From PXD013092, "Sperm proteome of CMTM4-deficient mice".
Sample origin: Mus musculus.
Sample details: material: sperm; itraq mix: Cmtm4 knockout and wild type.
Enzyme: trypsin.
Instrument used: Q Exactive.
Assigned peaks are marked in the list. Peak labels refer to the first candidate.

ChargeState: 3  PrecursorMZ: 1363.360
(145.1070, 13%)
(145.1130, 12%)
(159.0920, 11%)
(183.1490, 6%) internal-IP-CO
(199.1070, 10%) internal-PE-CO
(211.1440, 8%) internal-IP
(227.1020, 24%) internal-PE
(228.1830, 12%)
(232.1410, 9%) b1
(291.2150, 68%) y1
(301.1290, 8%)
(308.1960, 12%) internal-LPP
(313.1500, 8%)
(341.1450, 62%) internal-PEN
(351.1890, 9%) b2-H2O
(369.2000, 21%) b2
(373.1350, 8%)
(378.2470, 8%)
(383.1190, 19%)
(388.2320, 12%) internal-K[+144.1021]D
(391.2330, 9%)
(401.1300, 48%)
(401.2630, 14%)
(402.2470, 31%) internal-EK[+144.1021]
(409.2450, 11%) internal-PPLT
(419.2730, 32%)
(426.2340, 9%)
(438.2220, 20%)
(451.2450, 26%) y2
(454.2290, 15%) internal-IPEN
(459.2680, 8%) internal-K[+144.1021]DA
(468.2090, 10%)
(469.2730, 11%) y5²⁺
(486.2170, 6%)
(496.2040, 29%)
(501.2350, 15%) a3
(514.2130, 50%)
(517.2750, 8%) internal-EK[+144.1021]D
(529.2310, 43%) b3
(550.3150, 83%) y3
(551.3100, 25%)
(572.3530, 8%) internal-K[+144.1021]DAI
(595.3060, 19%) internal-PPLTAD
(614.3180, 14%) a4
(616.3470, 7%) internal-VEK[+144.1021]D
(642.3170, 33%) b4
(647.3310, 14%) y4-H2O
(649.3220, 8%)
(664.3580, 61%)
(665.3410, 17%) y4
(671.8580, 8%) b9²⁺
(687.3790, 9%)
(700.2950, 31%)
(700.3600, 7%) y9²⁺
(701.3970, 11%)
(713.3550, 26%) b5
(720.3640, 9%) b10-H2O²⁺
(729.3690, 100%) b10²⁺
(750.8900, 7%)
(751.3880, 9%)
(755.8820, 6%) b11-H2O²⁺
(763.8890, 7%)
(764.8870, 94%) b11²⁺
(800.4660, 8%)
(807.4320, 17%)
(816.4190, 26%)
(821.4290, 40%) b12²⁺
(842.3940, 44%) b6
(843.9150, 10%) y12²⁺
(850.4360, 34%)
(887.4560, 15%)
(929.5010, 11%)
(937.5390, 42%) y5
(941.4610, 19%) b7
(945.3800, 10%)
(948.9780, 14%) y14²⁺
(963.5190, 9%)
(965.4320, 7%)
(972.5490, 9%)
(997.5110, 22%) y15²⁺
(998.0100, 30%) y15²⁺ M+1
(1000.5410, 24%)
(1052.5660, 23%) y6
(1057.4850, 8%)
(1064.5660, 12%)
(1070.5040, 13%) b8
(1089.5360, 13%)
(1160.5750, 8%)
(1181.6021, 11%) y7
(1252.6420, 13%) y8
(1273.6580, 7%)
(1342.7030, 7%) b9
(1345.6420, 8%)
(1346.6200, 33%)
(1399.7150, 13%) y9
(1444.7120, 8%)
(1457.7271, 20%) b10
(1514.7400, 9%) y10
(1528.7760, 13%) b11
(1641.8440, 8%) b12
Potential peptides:
  [+144.1021]-SHC[+57.0215]IAEVEK[+144.1021]DAIPENLPPLTADFAEDK[+144.1021]DVC[+57.0215]K[+144.1021] (prob. 0.99)
Matched intensity: 61%
Bonds covered: 25 of 30
Organism: Bos taurus
Order not fixed by the main ion series: P13-L16, P18-L19, T20-A21